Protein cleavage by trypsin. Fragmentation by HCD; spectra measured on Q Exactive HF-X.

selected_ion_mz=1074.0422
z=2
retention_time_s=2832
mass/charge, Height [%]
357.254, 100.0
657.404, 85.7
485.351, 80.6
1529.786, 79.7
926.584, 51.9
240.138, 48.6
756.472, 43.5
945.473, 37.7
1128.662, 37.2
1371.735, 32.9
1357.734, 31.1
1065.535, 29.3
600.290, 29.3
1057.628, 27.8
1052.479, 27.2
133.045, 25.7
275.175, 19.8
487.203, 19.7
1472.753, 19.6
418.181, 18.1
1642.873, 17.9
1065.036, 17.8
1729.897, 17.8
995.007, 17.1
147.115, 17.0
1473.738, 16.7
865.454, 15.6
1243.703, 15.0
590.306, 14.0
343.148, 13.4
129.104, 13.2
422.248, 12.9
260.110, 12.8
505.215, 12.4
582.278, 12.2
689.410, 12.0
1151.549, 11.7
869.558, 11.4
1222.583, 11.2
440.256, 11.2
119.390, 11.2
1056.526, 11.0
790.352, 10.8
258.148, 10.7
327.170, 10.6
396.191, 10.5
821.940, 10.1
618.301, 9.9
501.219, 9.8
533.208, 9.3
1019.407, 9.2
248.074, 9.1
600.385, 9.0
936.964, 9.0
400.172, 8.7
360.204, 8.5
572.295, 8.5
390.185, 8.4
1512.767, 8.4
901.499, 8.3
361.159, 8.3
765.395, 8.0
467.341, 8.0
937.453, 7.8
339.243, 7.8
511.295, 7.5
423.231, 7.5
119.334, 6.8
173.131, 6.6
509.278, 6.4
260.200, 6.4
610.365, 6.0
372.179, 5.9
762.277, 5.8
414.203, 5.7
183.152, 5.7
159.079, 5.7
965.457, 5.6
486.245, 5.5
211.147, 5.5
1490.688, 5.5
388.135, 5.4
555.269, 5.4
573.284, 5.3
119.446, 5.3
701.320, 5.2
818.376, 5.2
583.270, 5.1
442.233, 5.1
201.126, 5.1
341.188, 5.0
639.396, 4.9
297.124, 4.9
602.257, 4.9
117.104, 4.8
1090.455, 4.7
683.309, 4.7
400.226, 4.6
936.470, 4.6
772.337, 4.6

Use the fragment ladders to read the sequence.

Precursor (2+) at m/z 1074.0422: neutral mass 2146.070 Da.

y ladder from the C-terminus, baseline water + proton = 19.018:
y1 147.115: +128.097 = K
y2 260.200: +113.085 = L/I
y3 357.254: +97.054 = P
y4 485.351: +128.097 = K
y5 600.385: +115.034 = D
y6 657.404: +57.019 = G
y7 756.472: +99.068 = V
y8 869.558: +113.086 = L/I
y9 926.584: +57.026 = G
y10 1057.628: +131.044 = M
y11 1128.662: +71.034 = A
y13 1357.734: +229.072 = possibly D + N
y14 1472.753: +115.019 = D
y15 1529.786: +57.033 = G
y16 1642.873: +113.087 = L/I
y17 1729.897: +87.024 = S
MH+ - last y ion: 417.18 = a gap, left open

b series, reading in from the N-terminus, initial value a proton (1.007):
b2 159.079: +158.072 = possibly A + S, or G + T
b3 258.148: +99.069 = V
b4 418.181: +160.033 = C(+57.02)
b5 505.215: +87.034 = S
b6 618.301: +113.086 = L/I
b8 790.352: +172.051 = possibly D + G
b ion 1090.455: +300.103 = possibly H + Y, or N + W
b ion 1490.688: +400.233 = a gap, left open

Putting the steps together: [gap 158.072]VC[+57.0215]SLGD[gap 229.072]AMGLVGDKPLK. This is not a full sequence. L is written for L/I.

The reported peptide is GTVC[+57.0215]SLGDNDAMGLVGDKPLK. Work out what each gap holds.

158.072 = GT (calculated 158.069)
229.072 = ND (calculated 229.070)
Whole peptide: calculated 2146.040 Da, measured 2146.070.

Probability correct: 0.99
Ion assignments: 129.104 = y1-H2O, 133.045 = imm(C(cam)), 147.115 = y1, 159.079 = b2, 173.131 = internal-TV-CO, 183.152 = internal-PL-CO, 201.126 = internal-TV, 211.147 = internal-PL, 240.138 = b3-H2O, 248.074 = internal-C[+57.0215]S, 258.148 = b3, 260.110 = internal-VC[+57.0215], 260.200 = y2, 339.243 = y3-H2O, 341.188 = internal-DKP, 343.148 = internal-TVC[+57.0215]-H2O, 357.254 = y3, 361.159 = internal-TVC[+57.0215], 390.185 = a4, 400.172 = b4-H2O, 400.226 = internal-VGDK, 418.181 = b4, 467.341 = y4-H2O, 485.351 = y4, 487.203 = b5-H2O, 505.215 = b5, 590.306 = a6, 600.290 = b6-H2O, 600.385 = y5, 618.301 = b6, 639.396 = y6-H2O, 657.404 = y6, 756.472 = y7, 765.395 = y15^2, 772.337 = b8-H2O, 790.352 = b8, 821.940 = y16^2, 865.454 = y17^2, 869.558 = y8, 926.584 = y9, 936.470 = y18-H2O^2, 936.964 = y18-NH3^2, 945.473 = y18^2, 995.007 = y19^2, 1057.628 = y10, 1065.036 = p-H2O^2, 1065.535 = p-NH3^2, 1090.455 = b11, 1128.662 = y11, 1357.734 = y13, 1472.753 = y14, 1490.688 = b15, 1512.767 = y15-NH3, 1529.786 = y15, 1642.873 = y16, 1729.897 = y17